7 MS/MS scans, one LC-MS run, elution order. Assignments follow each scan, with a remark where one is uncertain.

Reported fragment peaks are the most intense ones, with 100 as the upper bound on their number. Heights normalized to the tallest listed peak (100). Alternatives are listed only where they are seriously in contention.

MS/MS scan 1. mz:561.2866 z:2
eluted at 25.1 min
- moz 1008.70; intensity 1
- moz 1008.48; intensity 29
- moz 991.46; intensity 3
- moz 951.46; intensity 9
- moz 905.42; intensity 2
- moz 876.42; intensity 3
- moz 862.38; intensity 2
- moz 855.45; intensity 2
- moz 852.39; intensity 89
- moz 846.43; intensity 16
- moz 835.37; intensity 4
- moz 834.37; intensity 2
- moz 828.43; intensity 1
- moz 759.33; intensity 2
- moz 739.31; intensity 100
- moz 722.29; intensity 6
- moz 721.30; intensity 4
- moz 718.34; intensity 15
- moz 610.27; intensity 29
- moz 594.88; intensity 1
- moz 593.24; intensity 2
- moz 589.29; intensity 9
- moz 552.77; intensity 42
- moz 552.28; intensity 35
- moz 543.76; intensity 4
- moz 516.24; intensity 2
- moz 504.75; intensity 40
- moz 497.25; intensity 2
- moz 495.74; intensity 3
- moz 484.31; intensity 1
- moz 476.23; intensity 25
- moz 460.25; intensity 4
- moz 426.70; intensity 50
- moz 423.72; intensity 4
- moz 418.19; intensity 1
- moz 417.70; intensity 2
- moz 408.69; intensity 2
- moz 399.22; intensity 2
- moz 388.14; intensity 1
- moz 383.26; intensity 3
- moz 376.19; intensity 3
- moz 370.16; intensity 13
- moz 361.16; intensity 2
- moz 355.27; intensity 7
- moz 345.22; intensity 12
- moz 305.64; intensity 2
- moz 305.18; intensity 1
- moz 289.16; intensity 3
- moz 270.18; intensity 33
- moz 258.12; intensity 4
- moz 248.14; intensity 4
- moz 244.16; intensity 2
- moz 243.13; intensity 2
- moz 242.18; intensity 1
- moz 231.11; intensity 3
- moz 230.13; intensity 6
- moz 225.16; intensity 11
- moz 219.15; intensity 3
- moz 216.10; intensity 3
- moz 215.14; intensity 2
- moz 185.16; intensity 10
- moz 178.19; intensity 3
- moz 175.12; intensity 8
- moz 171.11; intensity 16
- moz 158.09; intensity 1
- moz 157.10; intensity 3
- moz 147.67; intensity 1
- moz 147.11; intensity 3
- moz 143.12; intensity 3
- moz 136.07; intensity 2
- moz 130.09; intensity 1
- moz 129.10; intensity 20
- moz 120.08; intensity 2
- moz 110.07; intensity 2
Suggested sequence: LGVIED[Dehydrated]HSNR, fairly high
PTMs: dehydration on D6; Formula: C47H76N16O16; Theoretical neutral mass: 1120.5625 Da; Error: -3.5 ppm; Share of listed intensity explained: 79%; Cleavages seen: 8 of 9; Residues the ladder does not order: D6-H7
Assigned peaks: y1 175.12 | y2 289.16 | y3 376.19 | y5 610.27 | y5²⁺ 305.64 | y6 739.31 | y6²⁺ 370.16 | y7 852.39 | y7²⁺ 426.70 | y8 951.46 | y8²⁺ 476.23 | y9 1008.48 | y9²⁺ 504.75 | b2 171.11 | b3 270.18 | b4 383.26 | y1-NH3 158.09 | y5-NH3 593.24 | y6-H2O 721.30 | y6-H2O²⁺ 361.16 | y7-NH3 835.37 | y7-H2O²⁺ 417.70 | y7-NH3²⁺ 418.19 | y9-NH3 991.46 | y9-H2O²⁺ 495.74 | a2 143.12 | a3 242.18 | a4 355.27 | precursor-H2O²⁺ 552.28 | precursor-NH3²⁺ 552.77 | internal GV-CO 129.10 | internal GV 157.10 | internal IE-CO 215.14 | internal IE 243.13 | internal GVIE 399.22 | imm. H 110.07

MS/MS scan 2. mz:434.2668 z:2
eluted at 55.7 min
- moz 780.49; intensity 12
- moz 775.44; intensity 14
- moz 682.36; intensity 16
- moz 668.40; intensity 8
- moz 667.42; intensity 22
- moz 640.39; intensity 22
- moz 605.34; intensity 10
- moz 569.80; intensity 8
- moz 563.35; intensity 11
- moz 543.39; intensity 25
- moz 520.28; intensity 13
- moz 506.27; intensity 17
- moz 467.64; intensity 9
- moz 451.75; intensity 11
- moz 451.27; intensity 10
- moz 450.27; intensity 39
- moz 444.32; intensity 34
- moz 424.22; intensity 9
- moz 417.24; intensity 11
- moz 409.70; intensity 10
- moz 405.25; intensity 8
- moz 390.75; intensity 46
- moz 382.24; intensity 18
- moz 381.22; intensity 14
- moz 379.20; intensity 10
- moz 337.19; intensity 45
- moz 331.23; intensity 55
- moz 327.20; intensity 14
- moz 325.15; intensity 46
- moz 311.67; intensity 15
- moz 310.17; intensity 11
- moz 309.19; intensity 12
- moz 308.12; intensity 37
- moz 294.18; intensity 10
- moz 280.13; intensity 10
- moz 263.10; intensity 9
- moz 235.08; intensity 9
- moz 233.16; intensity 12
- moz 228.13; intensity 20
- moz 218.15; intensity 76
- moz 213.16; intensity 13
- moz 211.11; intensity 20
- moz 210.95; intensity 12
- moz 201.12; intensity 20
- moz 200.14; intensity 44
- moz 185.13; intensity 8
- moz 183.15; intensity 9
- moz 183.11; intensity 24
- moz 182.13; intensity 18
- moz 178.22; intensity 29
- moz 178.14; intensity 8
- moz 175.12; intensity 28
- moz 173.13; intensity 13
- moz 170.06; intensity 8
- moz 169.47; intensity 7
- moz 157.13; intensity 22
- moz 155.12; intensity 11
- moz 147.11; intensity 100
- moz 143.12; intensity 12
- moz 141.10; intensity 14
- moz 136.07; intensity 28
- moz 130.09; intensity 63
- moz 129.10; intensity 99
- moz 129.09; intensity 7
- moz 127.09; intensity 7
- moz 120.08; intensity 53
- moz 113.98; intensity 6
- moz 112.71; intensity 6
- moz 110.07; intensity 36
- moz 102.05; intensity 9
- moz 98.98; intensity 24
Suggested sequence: NLN[Ammonia-loss]VILAK, medium
Assigned peaks: y1 147.11 | y2 218.15 | y3 331.23 | y4 444.32 | y5 543.39 | b2 228.13 | b3 325.15 | b4 424.22 | y1-H2O 129.10 | y1-NH3 130.09 | y2-NH3 201.12 | b2-NH3 211.11 | b3-NH3 308.12 | b5-NH3 520.28 | a2 200.14 | internal LN[Ammonia-loss]V 310.17

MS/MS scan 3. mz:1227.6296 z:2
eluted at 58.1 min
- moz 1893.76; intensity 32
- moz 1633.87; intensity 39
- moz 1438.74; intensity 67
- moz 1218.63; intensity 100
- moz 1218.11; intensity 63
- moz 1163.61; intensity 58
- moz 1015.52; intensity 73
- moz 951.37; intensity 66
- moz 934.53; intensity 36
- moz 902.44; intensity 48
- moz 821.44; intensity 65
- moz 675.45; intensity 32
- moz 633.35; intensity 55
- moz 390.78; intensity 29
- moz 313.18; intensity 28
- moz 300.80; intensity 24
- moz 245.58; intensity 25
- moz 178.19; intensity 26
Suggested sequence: KPSGVGSSAMITSSGATITSGSATLGK isolated at M+1, fairly high
PTMs: none; Formula: C101H177N29O39S; Theoretical neutral mass: 2452.2479 Da; Share of listed intensity explained: 68%; Cleavages seen: 7 of 26; Residues the ladder does not order: K1-S3, G4-M10, T12-S14, G15-T17, T19-S20, G21-K27
Assigned peaks: y7 633.35 | y9 821.44 | y10 934.53 | y13 1163.61 | y16 1438.74 | b3 313.18 | b10 902.44 | b11 1015.52 | precursor-H2O²⁺ 1218.11 | precursor-NH3²⁺ 1218.63

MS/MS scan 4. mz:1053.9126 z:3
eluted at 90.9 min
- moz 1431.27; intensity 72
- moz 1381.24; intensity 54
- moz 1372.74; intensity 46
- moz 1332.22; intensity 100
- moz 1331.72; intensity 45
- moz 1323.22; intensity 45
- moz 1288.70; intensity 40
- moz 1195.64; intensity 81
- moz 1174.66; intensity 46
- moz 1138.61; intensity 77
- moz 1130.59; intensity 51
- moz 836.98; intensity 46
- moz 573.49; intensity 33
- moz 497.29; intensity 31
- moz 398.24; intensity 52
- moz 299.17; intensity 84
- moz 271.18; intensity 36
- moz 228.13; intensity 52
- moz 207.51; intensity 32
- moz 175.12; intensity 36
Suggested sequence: VAGAVVSSVLGATSTGEGPGEVTIRPLRPPQR isolated at M+1, low
Assigned peaks: y1 175.12 | y15²⁺ 836.98 | y22²⁺ 1138.61 | y27²⁺ 1381.24 | b3 228.13 | b4 299.17 | b5 398.24 | b28²⁺ 1331.72 | y27-NH3²⁺ 1372.74 | b28-NH3²⁺ 1323.22 | a4 271.18 | b28²⁺+i 1332.22

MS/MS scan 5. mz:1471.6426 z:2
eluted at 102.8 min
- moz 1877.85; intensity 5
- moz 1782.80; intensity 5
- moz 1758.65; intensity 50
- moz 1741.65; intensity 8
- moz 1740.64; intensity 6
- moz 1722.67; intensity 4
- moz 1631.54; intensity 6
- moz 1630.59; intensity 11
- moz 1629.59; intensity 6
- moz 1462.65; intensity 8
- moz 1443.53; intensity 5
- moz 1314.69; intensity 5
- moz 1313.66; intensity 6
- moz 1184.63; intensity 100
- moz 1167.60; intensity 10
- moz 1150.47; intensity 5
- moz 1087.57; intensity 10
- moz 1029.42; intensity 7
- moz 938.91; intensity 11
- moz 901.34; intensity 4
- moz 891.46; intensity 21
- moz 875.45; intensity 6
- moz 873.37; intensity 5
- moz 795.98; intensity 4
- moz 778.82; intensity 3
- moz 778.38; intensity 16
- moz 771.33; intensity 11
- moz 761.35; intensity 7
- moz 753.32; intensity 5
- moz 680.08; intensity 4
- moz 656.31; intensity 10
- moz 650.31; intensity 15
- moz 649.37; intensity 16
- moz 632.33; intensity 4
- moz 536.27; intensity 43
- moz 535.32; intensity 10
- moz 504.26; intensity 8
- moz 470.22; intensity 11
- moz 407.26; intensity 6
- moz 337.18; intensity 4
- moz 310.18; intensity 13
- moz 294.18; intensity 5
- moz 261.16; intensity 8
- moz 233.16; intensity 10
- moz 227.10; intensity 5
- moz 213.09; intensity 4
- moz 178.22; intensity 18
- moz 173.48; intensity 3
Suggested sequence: KPEDWDEEMD[Dehydrated]GEWEPPVIQNPEYK, medium or KPEDWDEEMDGE[Dehydrated]WEPPVIQNPEYK, very low
The peaks do not settle the modification site.
Assigned peaks, taking the likeliest candidate: y2 310.18 | y4 536.27 | y5 650.31 | y6 778.38 | y7 891.46 | y9 1087.57 | y10 1184.63 | y11 1313.66 | y15 1782.80 | b4 470.22 | b5 656.31 | b6 771.33 | b8 1029.42 | b12 1443.53 | b13 1629.59 | b14 1758.65 | y6-NH3 761.35 | y10-NH3 1167.60 | b3-H2O 337.18 | b6-H2O 753.32 | b14-H2O 1740.64 | b14-NH3 1741.65 | precursor-H2O²⁺ 1462.65 | internal PE 227.10 | internal PPV 294.18 | internal PPVI 407.26 | internal PPVIQ 535.32 | internal PPVIQN 649.37 | b13+i 1630.59

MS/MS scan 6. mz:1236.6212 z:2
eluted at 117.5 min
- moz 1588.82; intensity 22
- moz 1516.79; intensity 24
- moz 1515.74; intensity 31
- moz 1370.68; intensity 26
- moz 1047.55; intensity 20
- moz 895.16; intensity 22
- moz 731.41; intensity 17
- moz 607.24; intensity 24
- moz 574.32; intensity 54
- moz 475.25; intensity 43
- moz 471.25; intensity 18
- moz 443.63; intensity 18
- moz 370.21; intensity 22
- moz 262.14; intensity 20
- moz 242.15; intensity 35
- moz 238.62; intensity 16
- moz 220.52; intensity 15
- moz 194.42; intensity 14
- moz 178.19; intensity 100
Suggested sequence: LQQTQNQVDEVVDIMRVN[Deamidated]VDK, low or LQQTQN[Deamidated]QVDEVVDIMRVNVDK, very low or LQQTQNQ[Deamidated]VDEVVDIMRVNVDK, very low
Assigned peaks, taking the likeliest candidate: y2 262.14 | b2 242.15 | b3 370.21 | b4 471.25 | y13-NH3 1515.74

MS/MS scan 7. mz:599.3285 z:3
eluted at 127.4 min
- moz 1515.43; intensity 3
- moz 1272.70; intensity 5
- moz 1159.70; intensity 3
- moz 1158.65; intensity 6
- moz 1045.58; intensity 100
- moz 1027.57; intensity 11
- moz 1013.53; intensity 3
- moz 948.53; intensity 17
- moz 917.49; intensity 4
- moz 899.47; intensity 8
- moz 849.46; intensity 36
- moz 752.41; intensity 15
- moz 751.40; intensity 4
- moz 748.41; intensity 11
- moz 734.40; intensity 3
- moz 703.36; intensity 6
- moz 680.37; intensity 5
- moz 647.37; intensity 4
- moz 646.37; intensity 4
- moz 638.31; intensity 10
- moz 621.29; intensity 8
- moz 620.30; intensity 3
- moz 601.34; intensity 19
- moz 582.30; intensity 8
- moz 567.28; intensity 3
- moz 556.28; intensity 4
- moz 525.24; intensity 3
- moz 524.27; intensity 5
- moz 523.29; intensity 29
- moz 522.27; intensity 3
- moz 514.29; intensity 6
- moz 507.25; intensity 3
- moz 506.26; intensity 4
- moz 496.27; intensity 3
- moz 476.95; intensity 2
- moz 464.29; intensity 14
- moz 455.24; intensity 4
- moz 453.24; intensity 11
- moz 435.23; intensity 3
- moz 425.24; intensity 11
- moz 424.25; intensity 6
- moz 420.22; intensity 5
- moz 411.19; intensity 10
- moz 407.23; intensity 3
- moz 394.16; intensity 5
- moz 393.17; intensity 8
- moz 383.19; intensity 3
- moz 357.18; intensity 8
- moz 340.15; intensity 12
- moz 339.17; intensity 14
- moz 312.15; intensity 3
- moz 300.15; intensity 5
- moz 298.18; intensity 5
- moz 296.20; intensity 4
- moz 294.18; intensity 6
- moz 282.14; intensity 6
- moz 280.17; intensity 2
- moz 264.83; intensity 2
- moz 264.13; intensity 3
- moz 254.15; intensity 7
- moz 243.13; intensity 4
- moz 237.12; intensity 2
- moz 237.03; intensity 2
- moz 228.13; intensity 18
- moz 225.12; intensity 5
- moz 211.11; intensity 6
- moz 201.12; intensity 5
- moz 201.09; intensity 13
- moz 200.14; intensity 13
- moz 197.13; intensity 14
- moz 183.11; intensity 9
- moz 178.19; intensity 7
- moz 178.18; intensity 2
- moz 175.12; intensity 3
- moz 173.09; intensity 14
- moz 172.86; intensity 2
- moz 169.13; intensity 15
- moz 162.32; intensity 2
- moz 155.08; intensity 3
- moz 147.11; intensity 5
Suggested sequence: AEVE[Dehydrated]INIPVTFHGLFK, fairly high
PTMs: dehydration on E4; Formula: C86H130N20O22; Theoretical neutral mass: 1794.9669 Da; Error: -1.8 ppm; Share of listed intensity explained: 77%; Cleavages seen: 13 of 15; Residues the ladder does not order: A1-E2, G13-L14
Assigned peaks: y1 147.11 | y2 294.18 | y4 464.29 | y5 601.34 | y6 748.41 | y7 849.46 | y7²⁺ 425.24 | y8 948.53 | y9 1045.58 | y9²⁺ 523.29 | y10 1158.65 | y11 1272.70 | b2 201.09 | b3 300.15 | b4 411.19 | b5 524.27 | b6 638.31 | b7 751.40 | y9-H2O 1027.57 | y9-H2O²⁺ 514.29 | b3-H2O 282.14 | b4-H2O 393.17 | b5-H2O 506.26 | b6-H2O 620.30 | b6-NH3 621.29 | a2 173.09 | a4 383.19 | internal PV-CO 169.13 | internal VE[Dehydrated]-CO 183.11 | internal PV 197.13 | internal IN-CO 200.14 | internal VT 201.12 | internal VE[Dehydrated] 211.11 | internal E[Dehydrated]I 225.12 | internal IN 228.13 | internal PVT-H2O 280.17 | internal PVT 298.18 | internal E[Dehydrated]IN 339.17 | internal EVE[Dehydrated] 340.15 | internal NIPV 424.25 | internal EVE[Dehydrated]I 453.24 | internal FHGL 455.24 | internal PVTFH 582.30

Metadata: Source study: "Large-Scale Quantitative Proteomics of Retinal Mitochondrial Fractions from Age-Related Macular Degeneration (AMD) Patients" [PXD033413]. Derived from Homo sapiens. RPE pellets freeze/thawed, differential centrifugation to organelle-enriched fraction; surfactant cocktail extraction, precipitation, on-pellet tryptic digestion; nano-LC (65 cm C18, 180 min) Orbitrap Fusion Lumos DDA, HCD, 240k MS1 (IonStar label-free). The sample: material: retinal pigment epithelium, organelle-enriched fraction; clinical group: no AMD (Minnesota Grading System stage 1). The peptides result from digestion with trypsin. Measurements were performed with Orbitrap Fusion Lumos as the instrument.